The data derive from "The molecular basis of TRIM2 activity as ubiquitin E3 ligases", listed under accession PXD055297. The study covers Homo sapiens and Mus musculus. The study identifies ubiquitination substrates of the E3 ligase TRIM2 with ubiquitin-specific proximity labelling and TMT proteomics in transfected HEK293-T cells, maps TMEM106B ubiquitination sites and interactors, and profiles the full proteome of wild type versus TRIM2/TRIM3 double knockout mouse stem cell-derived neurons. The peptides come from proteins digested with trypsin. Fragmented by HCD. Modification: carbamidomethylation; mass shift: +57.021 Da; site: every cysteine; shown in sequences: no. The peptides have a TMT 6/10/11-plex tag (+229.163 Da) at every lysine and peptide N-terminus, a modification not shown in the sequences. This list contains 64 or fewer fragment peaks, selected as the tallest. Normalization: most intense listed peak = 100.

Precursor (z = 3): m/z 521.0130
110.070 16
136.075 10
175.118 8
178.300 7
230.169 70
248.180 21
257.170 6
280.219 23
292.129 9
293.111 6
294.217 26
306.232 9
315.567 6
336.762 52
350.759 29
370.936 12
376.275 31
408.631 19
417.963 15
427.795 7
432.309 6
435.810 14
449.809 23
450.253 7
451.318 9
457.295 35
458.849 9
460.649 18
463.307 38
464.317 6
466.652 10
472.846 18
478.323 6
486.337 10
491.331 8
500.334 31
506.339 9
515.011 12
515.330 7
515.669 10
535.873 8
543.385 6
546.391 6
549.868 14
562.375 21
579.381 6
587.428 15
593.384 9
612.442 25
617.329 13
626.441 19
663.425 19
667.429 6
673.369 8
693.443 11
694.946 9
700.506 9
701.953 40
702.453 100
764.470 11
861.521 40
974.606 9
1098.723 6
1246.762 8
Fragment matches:
m/z 230.169: whole tag
m/z 294.217: b1++
m/z 350.759: b2++
m/z 376.275: y1
m/z 449.809: b4++
m/z 463.307: y2
m/z 491.331: b5-H2O++
m/z 500.334: b5++
m/z 515.011: prec-H2O+++
m/z 549.868: b6++
m/z 562.375: y3
m/z 587.428: b1
m/z 593.384: b7++
m/z 663.425: y4
m/z 700.506: b2
m/z 764.470: y5
m/z 861.521: y6
m/z 974.606: y7
m/z 1098.723: b6
Peptide call: KLPTTVSK (confident, 99%)
Modified residues: only the fixed ones; Precursor error: -3.0 ppm; Bond coverage: 7 of 7; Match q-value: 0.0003; Protein match: Cytoskeleton-associated protein 2 (Ckap2, Q3V1H1); Residues: 203-210; Taxon: Mus musculus; Precursor neutral mass: 1560.017 Da; Order taken from the database: none